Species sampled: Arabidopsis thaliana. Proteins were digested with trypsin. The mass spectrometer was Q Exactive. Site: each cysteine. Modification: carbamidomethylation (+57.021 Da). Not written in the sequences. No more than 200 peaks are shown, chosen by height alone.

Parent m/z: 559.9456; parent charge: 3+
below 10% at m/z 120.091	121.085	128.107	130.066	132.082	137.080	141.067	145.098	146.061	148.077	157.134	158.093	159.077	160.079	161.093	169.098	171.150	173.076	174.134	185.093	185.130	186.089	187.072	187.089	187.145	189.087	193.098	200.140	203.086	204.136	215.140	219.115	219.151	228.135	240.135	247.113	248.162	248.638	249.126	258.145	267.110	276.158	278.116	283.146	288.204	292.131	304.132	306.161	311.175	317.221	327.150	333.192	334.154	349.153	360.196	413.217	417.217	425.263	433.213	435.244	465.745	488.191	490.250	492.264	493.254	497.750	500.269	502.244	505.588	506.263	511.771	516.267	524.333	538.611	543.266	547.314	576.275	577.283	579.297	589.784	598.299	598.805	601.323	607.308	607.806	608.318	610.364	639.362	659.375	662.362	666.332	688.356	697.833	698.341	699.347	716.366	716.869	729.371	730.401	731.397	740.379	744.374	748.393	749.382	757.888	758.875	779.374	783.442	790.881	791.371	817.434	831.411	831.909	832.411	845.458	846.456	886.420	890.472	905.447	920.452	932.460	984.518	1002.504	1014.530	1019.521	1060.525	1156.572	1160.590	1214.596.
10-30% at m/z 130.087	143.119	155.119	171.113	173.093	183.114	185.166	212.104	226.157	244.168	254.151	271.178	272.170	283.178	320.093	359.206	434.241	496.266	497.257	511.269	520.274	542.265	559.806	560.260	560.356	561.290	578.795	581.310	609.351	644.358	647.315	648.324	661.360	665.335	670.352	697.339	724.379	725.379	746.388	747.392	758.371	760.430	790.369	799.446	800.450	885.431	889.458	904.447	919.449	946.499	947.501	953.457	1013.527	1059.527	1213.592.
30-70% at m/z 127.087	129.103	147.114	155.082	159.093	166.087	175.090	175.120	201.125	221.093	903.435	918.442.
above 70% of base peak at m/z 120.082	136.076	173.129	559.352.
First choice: VM[+15.9949]GDVFTELKEHEK, probability 90%
Monoisotopic mass: 1676.8080 Da
Backbone bonds with an ion: 10 of 13
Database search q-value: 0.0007
Precursor neutral mass: 1676.815 Da
Order taken from the database: V1-M2, D4-V5, T7-E8
Peaks accounted for:
120.08	imm(F)
121.09	imm(F) isotope
129.10	y1-18
130.07	y2-17(2+)
130.09	y1-17
147.11	y1
183.11	b2-64
219.12	a2
240.14	b3-64
247.11	b2
258.15	y2-18
276.16	y2
304.13	b3
413.22	y3
538.61	precursor-64(3+)
542.27	y4
543.27	y4 isotope
670.35	y5
716.37	y12(2+)
716.87	y12(2+) isotope
783.44	y6
1013.53	y8
1014.53	y8 isotope
1160.59	y9